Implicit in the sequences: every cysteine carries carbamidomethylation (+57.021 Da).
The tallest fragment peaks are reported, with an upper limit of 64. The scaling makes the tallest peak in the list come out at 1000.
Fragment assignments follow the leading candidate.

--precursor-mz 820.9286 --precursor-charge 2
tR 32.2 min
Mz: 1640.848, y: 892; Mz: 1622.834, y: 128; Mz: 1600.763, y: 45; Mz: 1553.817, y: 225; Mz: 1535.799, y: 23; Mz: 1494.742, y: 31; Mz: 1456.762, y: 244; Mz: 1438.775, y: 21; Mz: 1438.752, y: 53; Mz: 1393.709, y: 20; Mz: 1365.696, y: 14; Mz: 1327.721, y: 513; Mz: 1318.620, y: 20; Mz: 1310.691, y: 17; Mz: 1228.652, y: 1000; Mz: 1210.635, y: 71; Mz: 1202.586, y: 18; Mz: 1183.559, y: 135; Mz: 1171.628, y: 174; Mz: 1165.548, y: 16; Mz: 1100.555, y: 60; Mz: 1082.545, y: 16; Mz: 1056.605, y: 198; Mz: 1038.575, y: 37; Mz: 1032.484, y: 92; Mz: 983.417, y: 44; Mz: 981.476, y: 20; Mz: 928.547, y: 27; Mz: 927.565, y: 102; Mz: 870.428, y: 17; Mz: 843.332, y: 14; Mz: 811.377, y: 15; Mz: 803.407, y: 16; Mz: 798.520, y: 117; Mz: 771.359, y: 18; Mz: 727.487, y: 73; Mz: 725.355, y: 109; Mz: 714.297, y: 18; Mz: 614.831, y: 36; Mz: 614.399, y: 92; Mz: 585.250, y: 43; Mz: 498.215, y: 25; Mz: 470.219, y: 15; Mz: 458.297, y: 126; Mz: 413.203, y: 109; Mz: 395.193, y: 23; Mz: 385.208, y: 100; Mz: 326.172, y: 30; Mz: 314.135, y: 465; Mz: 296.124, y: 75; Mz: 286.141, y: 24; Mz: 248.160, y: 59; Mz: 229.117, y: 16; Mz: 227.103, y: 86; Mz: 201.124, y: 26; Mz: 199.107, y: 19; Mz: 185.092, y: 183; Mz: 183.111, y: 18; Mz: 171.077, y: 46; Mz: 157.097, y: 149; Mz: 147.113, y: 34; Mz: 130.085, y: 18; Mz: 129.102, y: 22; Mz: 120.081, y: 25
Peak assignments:
- 147.11: y1
- 248.16: y2
- 458.30: y4
- 614.40: y5
- 727.49: y6
- 798.52: y7
- 927.57: y8
- 1056.61: y9
- 1171.63: y10
- 1228.65: y11
- 614.83: y11++
- 1327.72: y12
- 1456.76: y13
- 1553.82: y14
- 185.09: b2
- 314.14: b3
- 413.20: b4
- 585.25: b6
- 714.30: b7
- 843.33: b8
- 1183.56: b11
- 1494.74: b14
- 129.10: y1-H2O
- 130.09: y1-NH3
- 1210.64: y11-H2O
- 1310.69: y12-NH3
- 1438.75: y13-H2O
- 1535.80: y14-H2O
- 296.12: b3-H2O
- 395.19: b4-H2O
- 1165.55: b11-H2O
- 157.10: a2
- 286.14: a3
- 385.21: a4
- 1640.85: precursor
- 199.11: PE-CO internal
- 201.12: EV-CO internal
- 227.10: PE internal
- 229.12: EV internal
- 326.17: PEV internal
Assignment: SPEVGDEEALRPLTK [very strong]
PTMs: none | Theoretical neutral mass: 1639.8417 Da | Explained intensity: 87% | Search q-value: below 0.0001 | Neutral mass: 1639.843 Da

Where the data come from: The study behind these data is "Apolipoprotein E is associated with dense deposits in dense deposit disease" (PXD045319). Source organism: Homo sapiens. Conditions of this sample: material: laser-microdissected glomeruli (FFPE kidney biopsy). Enzyme: trypsin.